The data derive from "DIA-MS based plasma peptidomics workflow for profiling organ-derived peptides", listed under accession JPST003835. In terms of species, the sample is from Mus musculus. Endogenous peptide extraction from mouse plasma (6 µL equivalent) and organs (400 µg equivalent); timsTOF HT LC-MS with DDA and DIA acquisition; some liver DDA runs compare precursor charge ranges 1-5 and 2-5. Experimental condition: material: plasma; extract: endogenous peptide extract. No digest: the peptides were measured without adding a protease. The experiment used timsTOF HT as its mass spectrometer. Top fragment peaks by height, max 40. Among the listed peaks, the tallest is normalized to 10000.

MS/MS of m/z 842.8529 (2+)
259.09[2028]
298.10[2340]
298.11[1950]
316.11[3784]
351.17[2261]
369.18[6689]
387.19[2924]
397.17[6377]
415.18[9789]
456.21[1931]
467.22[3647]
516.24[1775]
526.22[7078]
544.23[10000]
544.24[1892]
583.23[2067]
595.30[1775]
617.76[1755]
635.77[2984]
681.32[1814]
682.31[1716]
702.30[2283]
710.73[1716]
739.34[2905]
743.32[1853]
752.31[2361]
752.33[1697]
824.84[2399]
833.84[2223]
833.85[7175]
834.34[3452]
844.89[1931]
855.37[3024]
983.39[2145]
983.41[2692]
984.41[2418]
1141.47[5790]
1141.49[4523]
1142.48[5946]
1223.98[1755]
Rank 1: EADVEGTEDGSQREY
Match confidence: firm, 99%
Also possible: n/a
PTMs: none | Molecular formula: C67H101N19O32 | Intensity explained: 61% | Protein: Angiopoietin-related protein 2 (Angptl2, Q9R045) | Taxon: Mus musculus | Observed mass: 1683.691 Da | Order not fixed by the main ion series: E1-D3, G6-T7, E8-D9, S11-Q12, R13-E14
Labelled peaks: 298.10 = b3-H2O, 316.11 = b3, 387.19 = a4, 397.17 = b4-H2O, 415.18 = b4, 467.22 = y3, 526.22 = b5-H2O, 544.23 = b5, 583.23 = b6-H2O, 635.77 = y11(2+), 682.31 = y5, 702.30 = b7, 739.34 = y6, 743.32 = b14-H2O(2+), 752.31 = b14(2+), 833.84 = parent-H2O(2+), 834.34 = parent-NH3(2+), 983.41 = y8, 1141.47 = y10, 1142.48 = y10 13C